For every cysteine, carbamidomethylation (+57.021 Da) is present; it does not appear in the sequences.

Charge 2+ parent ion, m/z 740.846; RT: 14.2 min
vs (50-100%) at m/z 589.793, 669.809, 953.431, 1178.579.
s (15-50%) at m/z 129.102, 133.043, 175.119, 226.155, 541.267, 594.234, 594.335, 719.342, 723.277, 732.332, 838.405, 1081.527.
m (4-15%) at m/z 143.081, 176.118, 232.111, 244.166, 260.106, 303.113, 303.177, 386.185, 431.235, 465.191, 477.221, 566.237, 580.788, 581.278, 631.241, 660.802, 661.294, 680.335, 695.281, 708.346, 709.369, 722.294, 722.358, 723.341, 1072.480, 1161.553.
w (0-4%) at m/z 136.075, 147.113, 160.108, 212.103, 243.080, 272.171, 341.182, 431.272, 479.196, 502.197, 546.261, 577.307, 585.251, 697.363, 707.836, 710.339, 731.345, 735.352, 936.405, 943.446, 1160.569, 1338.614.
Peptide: [Carbamyl]-VCPKDEDYKQR
Estimated probability: 0.99
Other contenders: none in contention
Modifications: carbamylation on the N-terminus; Elemental formula: C61H97N19O22S; Calculated mass: 1479.6776 Da; Explained intensity: 70%; From protein: Heterogeneous nuclear ribonucleoprotein U (HNRNPU, Q00839); Location: 606-616; Species: Homo sapiens; Order not shown by the fragments: none
Fragment annotation: y1 = 175.119, y2 = 303.177, y3 = 431.272, y4 = 594.335, y5 = 709.369, y6 = 838.405, y7 = 953.431, y7++ = 477.221, y8 = 1081.527, y8++ = 541.267, y9 = 1178.579, y9++ = 589.793, y10 = 1338.614, y10++ = 669.809, b1 = 143.081, b2 = 303.113, y4-NH3 = 577.307, y7-NH3 = 936.405, y9-H2O = 1160.569, y9-NH3 = 1161.553, y9-H2O++ = 580.788, y9-NH3++ = 581.278, y10-H2O++ = 660.802, y10-NH3++ = 661.294, prec-NH3++ = 732.332, internal PK = 226.155, internal PKD = 341.182, internal CPK = 386.185, internal PKDED = 585.251, Imm-C(cam) = 133.043, Imm-Y = 136.075

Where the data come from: The sample was taken from Homo sapiens. Recorded for this sample: clinical group: histologically normal; time: adult; material: natural killer cells; extract: basic reversed-phase peptide fractionation; method: basic reversed-phase fractionation, LTQ Orbitrap Elite; fraction: 03. Fragmentation technique: HCD.